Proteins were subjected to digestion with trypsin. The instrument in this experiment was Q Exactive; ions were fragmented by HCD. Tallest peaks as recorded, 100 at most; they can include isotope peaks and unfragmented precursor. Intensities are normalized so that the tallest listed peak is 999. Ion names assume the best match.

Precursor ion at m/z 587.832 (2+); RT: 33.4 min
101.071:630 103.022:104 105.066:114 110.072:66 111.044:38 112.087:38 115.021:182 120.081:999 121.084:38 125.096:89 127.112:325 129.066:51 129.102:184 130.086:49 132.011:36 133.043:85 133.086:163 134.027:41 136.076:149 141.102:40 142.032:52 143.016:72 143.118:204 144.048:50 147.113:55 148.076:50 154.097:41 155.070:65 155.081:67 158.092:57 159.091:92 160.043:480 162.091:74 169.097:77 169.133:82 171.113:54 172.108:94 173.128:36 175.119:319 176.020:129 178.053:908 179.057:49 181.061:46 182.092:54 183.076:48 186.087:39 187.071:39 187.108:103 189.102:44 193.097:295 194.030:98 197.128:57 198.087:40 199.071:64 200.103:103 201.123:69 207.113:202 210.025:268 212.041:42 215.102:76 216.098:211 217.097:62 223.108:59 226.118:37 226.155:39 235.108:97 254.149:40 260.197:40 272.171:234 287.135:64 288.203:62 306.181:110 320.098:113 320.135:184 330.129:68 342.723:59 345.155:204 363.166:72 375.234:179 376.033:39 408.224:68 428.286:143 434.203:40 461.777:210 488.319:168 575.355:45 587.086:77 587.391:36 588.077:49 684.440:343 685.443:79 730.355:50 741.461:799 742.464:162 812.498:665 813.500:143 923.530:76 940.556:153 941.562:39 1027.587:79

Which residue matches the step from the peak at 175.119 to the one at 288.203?
Between the peaks lies a gap of 113.084, matching leucine or isoleucine (L/I), for which the residue mass is 113.084.

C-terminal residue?
R, arginine.

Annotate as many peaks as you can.
175.119 [y1], 288.203 [y2], 375.234 [y3], 488.319 [y4], 684.440 [y6], 342.723 [y6++], 741.461 [y7], 812.498 [y8], 940.556 [y9], 1027.587 [y10], 235.108 [b2], 363.166 [b3], 434.203 [b4], 158.092 [y1-NH3], 923.530 [y9-NH3], 461.777 [y9-H2O++], 217.097 [b2-H2O], 345.155 [b3-H2O], 207.113 [a2], 226.118 [int. AGP], 254.149 [int. GPV], 287.135 [int. SQA], 101.071 [Imm-Q], 112.087 [Imm-R-NH3], 120.081 [Imm-F], 121.084 [Imm-F isotope], 685.443 [y6 isotope], 742.464 [y7 isotope], 813.500 [y8 isotope], 941.562 [y9 isotope]

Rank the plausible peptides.
  FSQAGPVLSIR | 99%

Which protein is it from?
Polyadenylate-binding protein (A0A1I8I3V7), residues 44 to 54 (shared; other genes: 6).